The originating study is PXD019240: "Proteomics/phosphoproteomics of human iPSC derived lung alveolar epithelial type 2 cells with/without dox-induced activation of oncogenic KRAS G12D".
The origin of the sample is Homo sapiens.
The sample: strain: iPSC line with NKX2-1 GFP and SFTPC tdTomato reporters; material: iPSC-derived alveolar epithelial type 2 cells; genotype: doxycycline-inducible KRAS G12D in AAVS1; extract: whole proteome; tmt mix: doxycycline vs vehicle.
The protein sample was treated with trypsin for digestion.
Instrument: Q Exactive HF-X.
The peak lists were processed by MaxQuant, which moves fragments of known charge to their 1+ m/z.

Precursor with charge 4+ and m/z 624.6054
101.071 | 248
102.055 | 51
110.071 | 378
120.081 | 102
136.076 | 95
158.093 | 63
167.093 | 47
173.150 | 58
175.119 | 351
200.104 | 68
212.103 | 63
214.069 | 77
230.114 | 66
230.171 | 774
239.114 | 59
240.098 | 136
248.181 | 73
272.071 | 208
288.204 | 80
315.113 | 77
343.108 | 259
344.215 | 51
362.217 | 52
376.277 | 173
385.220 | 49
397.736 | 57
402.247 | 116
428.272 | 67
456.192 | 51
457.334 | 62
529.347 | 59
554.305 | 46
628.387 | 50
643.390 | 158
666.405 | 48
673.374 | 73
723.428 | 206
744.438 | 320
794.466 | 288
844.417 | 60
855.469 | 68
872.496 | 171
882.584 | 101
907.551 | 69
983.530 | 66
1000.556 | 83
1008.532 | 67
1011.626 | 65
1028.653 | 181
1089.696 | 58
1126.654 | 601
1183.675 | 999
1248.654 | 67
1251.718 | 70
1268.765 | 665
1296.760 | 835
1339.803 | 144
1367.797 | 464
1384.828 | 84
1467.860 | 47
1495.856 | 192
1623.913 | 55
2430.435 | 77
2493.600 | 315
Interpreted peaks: 175.119 y1 +R, 288.204 y2 +L, 402.247 y3 +N, 643.390 y5 +QL, 744.438 y6 +T, 872.496 y7 +Q, 1000.556 y8 +Q, 428.272 b2 +[TMT6plex]-PT, 882.584 b4 +PK[TMT6plex], 1011.626 b5 +E, 1126.654 b6 +D, 1183.675 b7 +G, 1296.760 b8 +L, 1367.797 b9 +A, 1495.856 b10 +Q, 1623.913 b11 +Q, 158.093 y1-NH3, 385.220 y3-NH3, 855.469 y7-NH3, 983.530 y8-NH3, 1268.765 a8, 1339.803 a9, 1467.860 a10, 200.104 int. AQ, 212.103 int. QT-H2O, 230.114 int. QT, 101.071 imm(Q), 102.055 imm(E), 230.171 cleaved tag
Candidate: [TMT6plex]-PTPK[TMT6plex]EDGLAQQQTQLNLR
Match probability: 0.99
Monoisotopic mass: 2494.3909 Da; Matched intensity: 65%; Cleavages seen: 14 of 17; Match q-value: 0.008; From protein: Fatty acid synthase (FASN, P49327); Location: 2203-2220; Neutral mass: 2494.392 Da